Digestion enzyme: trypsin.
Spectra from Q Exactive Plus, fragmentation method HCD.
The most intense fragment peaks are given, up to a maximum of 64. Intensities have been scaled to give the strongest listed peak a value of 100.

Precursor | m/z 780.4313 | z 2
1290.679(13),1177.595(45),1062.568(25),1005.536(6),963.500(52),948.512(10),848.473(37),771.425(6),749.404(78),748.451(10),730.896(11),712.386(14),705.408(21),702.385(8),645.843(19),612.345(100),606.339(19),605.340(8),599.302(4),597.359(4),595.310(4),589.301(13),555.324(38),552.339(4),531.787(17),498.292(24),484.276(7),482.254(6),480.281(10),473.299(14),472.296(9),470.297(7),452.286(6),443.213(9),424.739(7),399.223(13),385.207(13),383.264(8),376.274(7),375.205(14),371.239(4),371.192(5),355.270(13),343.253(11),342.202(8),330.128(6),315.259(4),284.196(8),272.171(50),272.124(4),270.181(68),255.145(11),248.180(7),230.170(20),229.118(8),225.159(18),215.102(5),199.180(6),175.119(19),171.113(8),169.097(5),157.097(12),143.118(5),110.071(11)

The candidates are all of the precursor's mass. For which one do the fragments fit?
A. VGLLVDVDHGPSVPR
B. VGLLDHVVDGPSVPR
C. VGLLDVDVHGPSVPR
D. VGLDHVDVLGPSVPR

Option C. For the b and y ions, the match counts are 22 for A, 20 for B, 28 for C and 15 for D.

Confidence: 0.99
Labelled peaks: 175.119 is y1 | 272.171 is y2 | 371.239 is y3 | 555.324 is y5 | 612.345 is y6 | 749.404 is y7 | 375.205 is y7^2 | 848.473 is y8 | 424.739 is y8^2 | 963.500 is y9 | 482.254 is y9^2 | 1062.568 is y10 | 531.787 is y10^2 | 1177.595 is y11 | 589.301 is y11^2 | 1290.679 is y12 | 645.843 is y12^2 | 702.385 is y13^2 | 730.896 is y14^2 | 157.097 is b2 | 270.181 is b3 | 383.264 is b4 | 498.292 is b5 | 597.359 is b6 | 712.386 is b7 | 948.512 is b9 | 1005.536 is b10 | 595.310 is b12^2 | 255.145 is y2-NH3 | 480.281 is b5-H2O | 355.270 is a4 | 470.297 is a5 | 771.425 is precursor-H2O^2 | 143.118 is internal GL-CO | 171.113 is internal GL | 215.102 is internal DV | 229.118 is internal LD | 284.196 is internal GLL | 330.128 is internal DVD | 342.202 is internal LLD | 399.223 is internal GLLD | 443.213 is internal LDVD | 110.071 is imm. H